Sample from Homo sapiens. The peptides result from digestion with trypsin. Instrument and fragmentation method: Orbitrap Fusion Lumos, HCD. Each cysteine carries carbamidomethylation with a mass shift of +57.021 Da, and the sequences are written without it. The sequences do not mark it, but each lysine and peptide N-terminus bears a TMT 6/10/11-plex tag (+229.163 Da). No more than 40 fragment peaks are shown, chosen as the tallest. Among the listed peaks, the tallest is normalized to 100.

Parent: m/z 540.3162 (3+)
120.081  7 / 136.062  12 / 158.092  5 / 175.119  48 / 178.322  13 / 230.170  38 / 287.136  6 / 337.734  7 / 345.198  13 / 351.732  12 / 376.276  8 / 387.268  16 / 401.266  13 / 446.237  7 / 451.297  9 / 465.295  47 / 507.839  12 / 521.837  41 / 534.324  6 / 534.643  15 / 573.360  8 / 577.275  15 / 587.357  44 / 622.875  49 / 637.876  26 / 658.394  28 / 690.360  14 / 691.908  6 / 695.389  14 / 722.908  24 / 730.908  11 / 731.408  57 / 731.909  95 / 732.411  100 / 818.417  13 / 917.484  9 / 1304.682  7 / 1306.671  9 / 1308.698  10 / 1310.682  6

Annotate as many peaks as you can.
m/z 158.092: y1-NH3
m/z 175.119: y1
m/z 230.170: cleaved tag
m/z 287.136: y2-NH3
m/z 345.198: b1
m/z 351.732: b2++
m/z 401.266: b3++
m/z 446.237: y4
m/z 465.295: b4++
m/z 521.837: b5++
m/z 534.643: precursor-NH3+++
m/z 577.275: y5
m/z 587.357: b6++
m/z 622.875: b7++
m/z 637.876: y9++
m/z 658.394: b8++
m/z 690.360: y6
m/z 722.908: b9++
m/z 818.417: y7
m/z 917.484: y8

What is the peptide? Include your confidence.
DKVQLMAAER (confidence 99%)

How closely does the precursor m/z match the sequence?
Error -0.6 ppm vs. calculated m/z 540.3165.

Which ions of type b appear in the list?
b1, b2, b3, b4, b5, b6, b7, b8 and b9.

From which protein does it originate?
E3 ubiquitin-protein ligase BRE1B (RNF40, O75150), residues 685 to 694.

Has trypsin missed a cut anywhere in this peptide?
1 skipped, after K2.